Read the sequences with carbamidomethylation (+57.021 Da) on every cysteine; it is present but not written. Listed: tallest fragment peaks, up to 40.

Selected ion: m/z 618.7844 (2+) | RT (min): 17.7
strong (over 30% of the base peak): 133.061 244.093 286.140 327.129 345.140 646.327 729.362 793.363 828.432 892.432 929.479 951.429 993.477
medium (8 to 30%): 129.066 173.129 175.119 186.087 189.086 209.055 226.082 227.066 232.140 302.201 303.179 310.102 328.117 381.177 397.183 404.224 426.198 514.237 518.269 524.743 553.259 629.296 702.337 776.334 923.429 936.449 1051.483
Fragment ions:
793.363,y7
244.093,b2
729.362,y7-CH4SO
327.129,b3-H2O
646.327,y6
929.479,y9-CH4SO
828.432,y8-CH4SO
993.477,y9
892.432,y8
345.140,b3
518.269,y5
404.224,y4
232.140,y2
227.066,b2-NH3
426.198,b4-H2O
303.179,y3
175.119,y1
629.296,y6-NH3
397.183,y7 2+
226.082,b2-H2O
776.334,y7-NH3
328.117,b3-NH3
129.066,int AG
Rank 1: DQTVM[+15.9949]QNTAGR
Match confidence: confident, 99%
Also possible: nothing close
Chemical formula: C47H81N17O20S | Matched intensity: 72% | Bond coverage: 9 of 10 | Observed mass: 1235.554 Da | Residues whose order the peaks leave open: D1-Q2

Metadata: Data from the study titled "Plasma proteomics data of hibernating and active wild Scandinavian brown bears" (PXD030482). Derived from Ursus arctos arctos. The sample: material: blood plasma (EDTA); extract: 50K MWCO filter permeate. The peptides come from proteins digested with trypsin. Spectra were acquired by HCD fragmentation; the instrument was Q Exactive HF.